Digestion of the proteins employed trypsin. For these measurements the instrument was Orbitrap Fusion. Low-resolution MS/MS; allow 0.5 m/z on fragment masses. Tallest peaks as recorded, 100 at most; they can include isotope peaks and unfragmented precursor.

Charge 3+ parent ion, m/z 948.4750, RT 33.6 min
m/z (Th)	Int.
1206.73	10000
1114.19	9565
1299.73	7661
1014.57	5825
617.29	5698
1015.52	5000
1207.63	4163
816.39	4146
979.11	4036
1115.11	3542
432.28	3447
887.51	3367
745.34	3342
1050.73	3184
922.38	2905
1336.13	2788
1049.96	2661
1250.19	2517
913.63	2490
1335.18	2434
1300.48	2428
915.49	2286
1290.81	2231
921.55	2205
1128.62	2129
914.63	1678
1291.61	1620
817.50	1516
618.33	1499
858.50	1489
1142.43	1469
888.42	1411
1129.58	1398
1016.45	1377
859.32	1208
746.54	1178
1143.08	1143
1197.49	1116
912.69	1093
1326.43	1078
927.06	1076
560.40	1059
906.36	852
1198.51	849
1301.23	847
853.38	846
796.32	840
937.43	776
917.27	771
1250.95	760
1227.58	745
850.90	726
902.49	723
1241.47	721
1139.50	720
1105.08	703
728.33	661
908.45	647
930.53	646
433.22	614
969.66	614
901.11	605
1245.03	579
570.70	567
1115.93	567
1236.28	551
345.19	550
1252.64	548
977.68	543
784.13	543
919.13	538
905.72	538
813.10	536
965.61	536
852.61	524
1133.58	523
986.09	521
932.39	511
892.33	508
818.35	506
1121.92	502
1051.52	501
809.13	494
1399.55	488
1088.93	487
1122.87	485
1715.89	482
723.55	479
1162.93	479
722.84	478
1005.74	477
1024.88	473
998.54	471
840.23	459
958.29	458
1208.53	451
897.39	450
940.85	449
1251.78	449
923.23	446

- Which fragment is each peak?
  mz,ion
345.19,y3
432.28,y4
560.40,y5
617.29,y6
745.34,y7
816.39,y8
887.51,y9
1015.52,y10
1128.62,y11
1227.58,y12
722.84,y14 2+
853.38,y16 2+
902.49,y17 2+
1139.50,b11
1252.64,b12
1399.55,b13
1715.89,b16
858.50,b16 2+
979.11,b18 2+
1014.57,b19 2+
1049.96,b20 2+
1114.19,b21 2+
1142.43,b22 2+
1206.73,b23 2+
1250.19,b24 2+
1299.73,b25 2+
1335.18,b26 2+
728.33,y7-NH3
998.54,y10-NH3
1133.58,b22-H2O 2+
1197.49,b23-H2O 2+
1290.81,b25-H2O 2+
796.32,b8 or y15 2+
433.22,y4 M+1
618.33,y6 M+1
746.54,y7 M+1
817.50,y8 M+1
888.42,y9 M+1
1016.45,y10 M+1
1129.58,y11 M+1

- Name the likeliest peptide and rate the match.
  1. AGVKPEDVDEVLM(+15.99)GC(+57.02)VLQAAQGQSVAR (0.99)

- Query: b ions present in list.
  b11, b12, b13, b16, b18, b19, b20, b21, b22, b23, b24, b25 and b26.